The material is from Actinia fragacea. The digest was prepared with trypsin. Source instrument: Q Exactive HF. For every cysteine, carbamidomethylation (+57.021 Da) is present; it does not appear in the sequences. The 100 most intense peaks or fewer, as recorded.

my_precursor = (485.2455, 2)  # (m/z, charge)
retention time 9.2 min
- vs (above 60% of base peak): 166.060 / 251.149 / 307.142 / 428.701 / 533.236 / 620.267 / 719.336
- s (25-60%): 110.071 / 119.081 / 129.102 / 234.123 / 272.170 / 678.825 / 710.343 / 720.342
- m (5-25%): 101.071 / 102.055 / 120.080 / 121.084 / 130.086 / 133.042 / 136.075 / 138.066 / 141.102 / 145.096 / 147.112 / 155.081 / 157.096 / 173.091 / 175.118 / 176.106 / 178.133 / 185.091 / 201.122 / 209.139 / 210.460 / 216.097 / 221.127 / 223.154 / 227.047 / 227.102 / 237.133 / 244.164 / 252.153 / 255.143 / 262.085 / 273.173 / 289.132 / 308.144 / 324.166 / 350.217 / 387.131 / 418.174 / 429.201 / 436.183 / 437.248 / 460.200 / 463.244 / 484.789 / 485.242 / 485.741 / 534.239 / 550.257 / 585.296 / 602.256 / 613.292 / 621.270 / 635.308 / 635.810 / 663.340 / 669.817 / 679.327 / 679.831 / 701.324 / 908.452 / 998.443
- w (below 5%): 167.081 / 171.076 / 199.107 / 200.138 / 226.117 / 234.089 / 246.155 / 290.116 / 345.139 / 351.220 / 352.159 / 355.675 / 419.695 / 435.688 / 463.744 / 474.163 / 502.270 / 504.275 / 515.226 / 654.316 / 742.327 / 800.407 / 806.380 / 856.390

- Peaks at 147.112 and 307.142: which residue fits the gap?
  Delta = 160.030; match: cysteine (C) with carbamidomethylation (residue mass 160.031).

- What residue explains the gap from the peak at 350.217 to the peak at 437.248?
  The two peaks differ by 87.031; this matches serine (S), residue mass 87.032.

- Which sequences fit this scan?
  IHVSPECK (confident)

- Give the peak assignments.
  147.11 = y1 +K, 307.14 = y2 +C, 436.18 = y3 +E, 533.24 = y4 +P, 620.27 = y5 +S, 719.34 = y6 +V, 856.39 = y7 +H, 428.70 = y7++, 251.15 = b2 +IH, 350.22 = b3 +V, 437.25 = b4 +S, 663.34 = b6 +PE, 129.10 = y1-H2O, 130.09 = y1-NH3, 289.13 = y2-H2O, 290.12 = y2-NH3, 418.17 = y3-H2O, 515.23 = y4-H2O, 602.26 = y5-H2O, 701.32 = y6-H2O, 419.70 = y7-H2O++, 223.15 = a2, 485.24 = p++, 157.10 = internal SP-CO, 167.08 = internal SP-H2O, 185.09 = internal SP, 199.11 = internal PE-CO, 209.14 = internal HV-CO, 227.10 = internal PE, 237.13 = internal HV, 324.17 = internal HVS, 387.13 = internal PEC, 474.16 = internal SPEC, 102.06 = imm. E, 110.07 = imm. H, 133.04 = imm. C(cam), 252.15 = b2 isotope, 308.14 = y2 isotope, 351.22 = b3 isotope, 429.20 = y7++ isotope, 485.74 = p++ isotope, 534.24 = y4 isotope, 621.27 = y5 isotope, 720.34 = y6 isotope

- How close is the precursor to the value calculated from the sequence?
  Expected m/z 485.2448; deviation +1.5 ppm.

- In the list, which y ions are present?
  y1, y2, y3, y4, y5, y6 and y7.

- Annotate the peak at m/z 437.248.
  For m/z 437.248, the assignment is b4: the first 4 residues (IHVS), charge 1+.

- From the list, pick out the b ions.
  b2, b3, b4 and b6.